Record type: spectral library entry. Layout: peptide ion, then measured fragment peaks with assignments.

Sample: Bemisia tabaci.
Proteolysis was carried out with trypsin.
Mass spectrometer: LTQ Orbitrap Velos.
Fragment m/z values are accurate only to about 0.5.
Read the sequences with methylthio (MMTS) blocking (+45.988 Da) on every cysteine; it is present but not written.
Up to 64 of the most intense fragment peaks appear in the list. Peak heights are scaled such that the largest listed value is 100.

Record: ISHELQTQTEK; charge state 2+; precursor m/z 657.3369
249.2(1)
267.2(2)
276.3(1)
302.4(2)
320.4(3)
338.4(3)
354.4(1)
377.5(3)
439.6(2)
449.3(1)
467.4(9) b4
468.5(1) b4 iso1
487.2(1)
488.3(1)
505.3(2) y4
539.5(2)
548.5(8)
552.3(1)
557.4(100) y9 2+
558.2(2)
562.3(2)
580.3(7) b5
581.3(2) b5 iso1
588.3(1)
592.0(5) y10-H2O 2+
601.0(26) y10 2+
606.3(12) y5
607.3(2) y5 iso1
630.7(3)
631.4(1)
639.6(11)
640.4(3)
648.5(34) parent-H2O 2+
649.4(2)
708.4(5) b6
709.4(1) b6 iso1
716.4(2)
717.4(3) y6-NH3
734.4(11) y6
735.4(3) y6 iso1
809.4(2) b7
829.4(1)
847.4(23) y7
848.4(8) y7 iso1
919.5(1)
937.4(2) b8
938.5(1) b8 iso1
958.4(2)
959.4(1)
976.4(19) y8
977.4(7) y8 iso1
1038.4(1)
1113.5(2) y9
1114.4(1) y9 iso1
1167.4(2)
1168.5(2)
How sure: 0.99

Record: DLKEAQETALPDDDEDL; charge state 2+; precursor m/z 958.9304
443.3(1)
572.2(1)
667.4(1)
685.3(2)
687.2(5)
688.3(1)
758.4(2)
800.3(3) y7-H2O
814.4(3) b7
818.3(100) y7
819.3(20) y7 iso1
835.7(1)
852.5(2)
858.3(1)
871.3(6)
872.5(2)
878.3(1)
884.4(2)
893.7(2)
907.0(1)
913.4(1)
915.4(5) b8
916.4(1) b8 iso1
919.4(3)
920.4(1)
929.2(2)
931.3(17) y8
932.3(7) y8 iso1
935.8(1)
940.5(3)
941.3(4)
942.6(1)
948.7(1)
949.6(2)
968.4(2)
969.3(1)
986.3(10) b9
987.4(4) b9 iso1
1002.3(3) y9
1025.4(6)
1026.1(3)
1032.5(1)
1081.4(11) b10-H2O
1082.4(4)
1099.4(87) b10
1100.4(28) b10 iso1
1102.7(1)
1103.4(3) y10
1104.6(1)
1122.9(2)
1127.6(1)
1161.3(2)
1166.4(1)
1208.5(1)
1232.4(2) y11
1360.3(1)
1404.4(2)
1405.4(1)
1426.5(1)
1604.6(1)
How sure: 0.99

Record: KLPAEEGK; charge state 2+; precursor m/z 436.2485
129.1(10) y1-H2O
175.1(4)
197.2(6)
204.1(5) y2
224.2(2)
225.2(4) b2-NH3
234.2(2)
242.2(9) b2
254.3(3)
262.3(1)
289.3(1)
315.6(3)
316.3(3)
320.8(1)
333.4(2)
356.7(2)
372.6(3)
386.1(2)
399.5(2)
400.6(2)
401.5(3)
402.5(2)
403.7(1)
404.8(2)
406.5(1)
407.7(1)
413.2(2)
414.1(2)
417.3(3)
418.3(6)
419.4(15)
423.8(2)
424.6(2)
426.7(16)
427.8(33)
428.4(9)
429.8(4)
458.4(1)
498.3(2)
533.3(1)
537.6(1)
539.4(2) b5
569.2(2)
570.2(1)
581.5(2)
594.5(1)
612.3(3) y6-H2O
613.4(1) y6-H2O iso1
630.3(100) y6
631.2(23) y6 iso1
637.2(1)
638.2(1)
639.3(3)
640.3(2)
650.4(1)
651.4(2)
668.3(8) b6
669.4(2) b6 iso1
725.3(2)
743.3(22) y7
744.3(7) y7 iso1
How sure: 0.99

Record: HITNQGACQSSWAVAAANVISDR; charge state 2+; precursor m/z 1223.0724
490.2(8) y4
589.4(11)
687.0(10)
703.4(16) y6
722.4(7) b7
774.4(34) y7
775.5(9) y7 iso1
845.4(53) y8
846.5(9) y8 iso1
899.4(9) y9-NH3
916.4(100) y9
917.4(22) y9 iso1
999.1(21) b9
1014.8(7)
1015.5(43) y10
1016.4(10) y10 iso1
1068.3(8)
1086.4(54) y11
1087.4(14) y11 iso1
1155.4(7) b11-H2O
1156.3(9) b11-NH3
1173.1(12) b11
1177.1(9)
1183.6(9)
1192.2(13)
1197.5(6)
1200.7(7)
1205.2(54)
1205.9(35)
1208.1(7)
1272.7(20) y12
1273.7(6) y12 iso1
1341.4(20) b12-H2O
1342.4(11) b12-H2O iso1
1359.5(41) y13
1360.6(23) y13 iso1
1367.3(9)
1413.4(7) b13-NH3
1421.5(8)
1430.3(32) b13
1431.4(8) b13 iso1
1446.6(32) y14
1447.6(16) y14 iso1
1511.4(9) b14-H2O
1512.5(13) b14-NH3
1529.4(55) b14
1530.5(23) b14 iso1
1574.8(13) y15
1600.5(38) b15
1601.5(20) b15 iso1
1654.7(8) b16-NH3
1671.6(23) b16
1672.6(20) b16 iso1
1723.5(27) y16
1724.5(16)
1742.5(14) b17
1743.5(12) b17 iso1
1794.6(11) y17
1795.7(7) y17 iso1
1851.6(34) y18
1852.7(25) y18 iso1
1955.7(12) b19
1956.7(13) b19 iso1
1979.8(7) y19
How sure: 0.99